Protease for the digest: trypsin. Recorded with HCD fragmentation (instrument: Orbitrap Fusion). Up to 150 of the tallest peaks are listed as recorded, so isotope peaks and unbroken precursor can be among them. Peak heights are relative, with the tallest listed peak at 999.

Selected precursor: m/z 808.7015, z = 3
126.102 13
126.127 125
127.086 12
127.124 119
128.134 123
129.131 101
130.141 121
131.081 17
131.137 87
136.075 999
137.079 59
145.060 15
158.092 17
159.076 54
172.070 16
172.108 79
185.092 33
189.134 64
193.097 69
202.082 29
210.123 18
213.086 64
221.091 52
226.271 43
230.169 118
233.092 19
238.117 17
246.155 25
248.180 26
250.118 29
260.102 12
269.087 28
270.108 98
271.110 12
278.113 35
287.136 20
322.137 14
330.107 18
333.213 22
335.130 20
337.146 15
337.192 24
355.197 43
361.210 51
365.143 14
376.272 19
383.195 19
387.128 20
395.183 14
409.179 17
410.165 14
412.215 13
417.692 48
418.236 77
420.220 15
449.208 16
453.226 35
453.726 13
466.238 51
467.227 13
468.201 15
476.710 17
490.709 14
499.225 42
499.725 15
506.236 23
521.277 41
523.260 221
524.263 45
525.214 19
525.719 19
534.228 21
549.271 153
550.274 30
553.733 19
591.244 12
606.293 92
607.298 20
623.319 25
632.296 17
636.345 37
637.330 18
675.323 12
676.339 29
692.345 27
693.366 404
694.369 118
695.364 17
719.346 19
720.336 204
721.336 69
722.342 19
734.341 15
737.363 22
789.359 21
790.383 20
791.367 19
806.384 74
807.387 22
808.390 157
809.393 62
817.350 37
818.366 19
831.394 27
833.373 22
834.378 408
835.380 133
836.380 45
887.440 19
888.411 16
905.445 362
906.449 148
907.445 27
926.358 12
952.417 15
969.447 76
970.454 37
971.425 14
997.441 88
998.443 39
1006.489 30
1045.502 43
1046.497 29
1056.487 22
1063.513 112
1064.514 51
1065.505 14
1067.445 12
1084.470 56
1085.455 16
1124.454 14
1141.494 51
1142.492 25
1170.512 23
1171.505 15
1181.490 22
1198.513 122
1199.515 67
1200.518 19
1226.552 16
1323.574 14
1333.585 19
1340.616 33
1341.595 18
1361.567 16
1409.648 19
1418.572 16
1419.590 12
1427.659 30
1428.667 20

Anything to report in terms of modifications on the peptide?
Yes, a TMT 6/10/11-plex tag on the N-terminus and methylation on R22.

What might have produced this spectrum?
- [TMT6plex]-MGMGNNYSGGYGTPDGLGGYGR[Methyl] | 90%

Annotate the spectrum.
126.127 reporter ion, 127.124 reporter ion, 128.134 reporter ion, 129.131 reporter ion, 130.141 reporter ion, 131.081 GT-CO internal, 131.137 reporter ion, 136.075 immonium Y, 137.079 immonium Y M+1, 145.060 SG internal, 159.076 GT internal, 172.070 GN internal, 172.108 y1-NH3, 185.092 PD-CO internal, 189.134 y1, 193.097 GY-CO internal, 202.082 SGG internal, 213.086 PD internal, 221.091 GY internal, 230.169 tag ion, 246.155 y2, 250.118 NY-CO internal, 270.108 PDG internal, 271.110 PDG internal M+1, 278.113 NY internal, 322.137 YGT internal, 333.213 a1, 361.210 b1, 365.143 NYS internal, 383.195 PDGL internal, 418.236 b2, 453.226 y9 2+, 453.726 y9 2+ M+1, 466.238 y4, 506.236 y5-NH3, 521.277 a3, 523.260 y5, 524.263 y5 M+1, 549.271 b3, 550.274 b3 M+1, 606.293 b4, 607.298 b4 M+1, 636.345 y6, 676.339 y7-NH3, 692.345 a5, 693.366 y7, 694.369 y7 M+1, 720.336 b5, 721.336 b5 M+1, 722.342 b5 M+2, 790.383 y8-H2O, 791.367 y8-NH3, 806.384 a6, 807.387 a6 M+1, 817.350 b6-NH3, 834.378 b6, 835.380 b6 M+1, 836.380 b6 M+2, 887.440 y9-H2O, 888.411 y9-NH3, 905.445 y9, 906.449 y9 M+1, 907.445 y9 M+2, 969.447 a7, 970.454 a7 M+1, 997.441 b7, 998.443 b7 M+1, 1006.489 y10, 1045.502 y11-H2O, 1046.497 y11-H2O M+1, 1063.513 y11, 1064.514 y11 M+1, 1067.445 b8-NH3, 1084.470 b8, 1141.494 b9, 1142.492 b9 M+1, 1170.512 a10, 1181.490 b10-NH3, 1198.513 b10, 1199.515 b10 M+1, 1200.518 b10 M+2, 1333.585 a11, 1340.616 y14, 1361.567 b11, 1409.648 y15-H2O, 1427.659 y15, 1428.667 y15 M+1

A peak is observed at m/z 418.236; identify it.
The peak at m/z 418.236 belongs to b2, i.e. the first 2 residues (MG), charge 1+.

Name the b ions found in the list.
b1, b2, b3, b4, b5, b6, b7, b8, b9, b10 and b11.

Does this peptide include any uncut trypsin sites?
There are none.

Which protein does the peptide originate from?
Heterogeneous nuclear ribonucleoprotein H3 (HNRNPH3, P31942), residues 302 to 323.